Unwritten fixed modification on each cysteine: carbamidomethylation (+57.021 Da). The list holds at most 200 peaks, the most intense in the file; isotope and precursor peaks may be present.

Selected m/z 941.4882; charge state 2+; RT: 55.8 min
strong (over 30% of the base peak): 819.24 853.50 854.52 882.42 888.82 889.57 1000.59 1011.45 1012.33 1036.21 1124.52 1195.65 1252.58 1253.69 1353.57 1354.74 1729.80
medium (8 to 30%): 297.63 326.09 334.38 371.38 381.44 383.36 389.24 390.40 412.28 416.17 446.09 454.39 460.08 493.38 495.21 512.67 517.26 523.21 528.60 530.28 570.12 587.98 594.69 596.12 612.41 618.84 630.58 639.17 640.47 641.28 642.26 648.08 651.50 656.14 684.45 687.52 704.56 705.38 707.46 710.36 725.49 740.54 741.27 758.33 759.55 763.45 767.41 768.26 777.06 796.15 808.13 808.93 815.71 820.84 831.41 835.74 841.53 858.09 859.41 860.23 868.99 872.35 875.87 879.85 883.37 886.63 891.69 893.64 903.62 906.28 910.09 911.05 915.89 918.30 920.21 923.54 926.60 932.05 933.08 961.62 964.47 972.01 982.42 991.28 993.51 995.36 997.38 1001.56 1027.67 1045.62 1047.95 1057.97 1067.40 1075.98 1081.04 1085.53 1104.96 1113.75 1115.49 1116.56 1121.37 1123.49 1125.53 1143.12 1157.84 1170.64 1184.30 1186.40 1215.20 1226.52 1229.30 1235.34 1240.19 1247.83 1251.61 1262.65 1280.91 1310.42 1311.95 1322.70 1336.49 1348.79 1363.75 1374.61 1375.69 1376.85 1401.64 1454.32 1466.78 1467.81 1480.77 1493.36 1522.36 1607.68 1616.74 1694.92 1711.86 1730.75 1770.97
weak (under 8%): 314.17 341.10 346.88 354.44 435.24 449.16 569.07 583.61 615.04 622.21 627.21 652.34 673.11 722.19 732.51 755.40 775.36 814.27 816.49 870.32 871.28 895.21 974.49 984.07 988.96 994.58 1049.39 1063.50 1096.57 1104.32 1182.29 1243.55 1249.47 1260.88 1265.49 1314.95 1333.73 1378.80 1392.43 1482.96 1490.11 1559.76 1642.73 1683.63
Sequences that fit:
#1 SSIQITGALEDQMNQLK[+6.0201] | very strong, 99%
Formula: C72[13C]6H134N22O29S
Precursor error: +0.5 ppm
Share of listed intensity explained: 29%
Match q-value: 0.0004
Protein match: Alpha-actinin-2 (Actn2, Q9JI91)
Residues: 663-679
Protein's organism: Mus musculus
Order taken from the database: I3-Q4, N14-Q15
Matched peaks: 416.17 [b4]; 622.21 [y5-NH3]; 758.33 [b8]; 767.41 [y6]; 853.50 [b9-H2O]; 854.52 [y15++]; 882.42 [y7]; 883.37 [y7 M+1]; 1000.59 [b10]; 1001.56 [b10 M+1]; 1011.45 [y8]; 1012.33 [y8 M+1]; 1115.49 [b11]; 1116.56 [b11 M+1]; 1124.52 [y9]; 1125.53 [y9 M+1]; 1195.65 [y10]; 1226.52 [b12-NH3]; 1243.55 [b12]; 1252.58 [y11]; 1253.69 [y11 M+1]; 1353.57 [y12]; 1354.74 [y12 M+1]; 1374.61 [b13]; 1466.78 [y13]; 1616.74 [b15]; 1729.80 [b16]; 1730.75 [b16 M+1]

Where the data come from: Organism: Mus musculus. Sample conditions: treatment: pulsed SILAC heavy lysine diet. Proteolytic enzyme: trypsin. Fragmentation mode: CID. Fragment masses are of low resolution, good to about 0.5 m/z.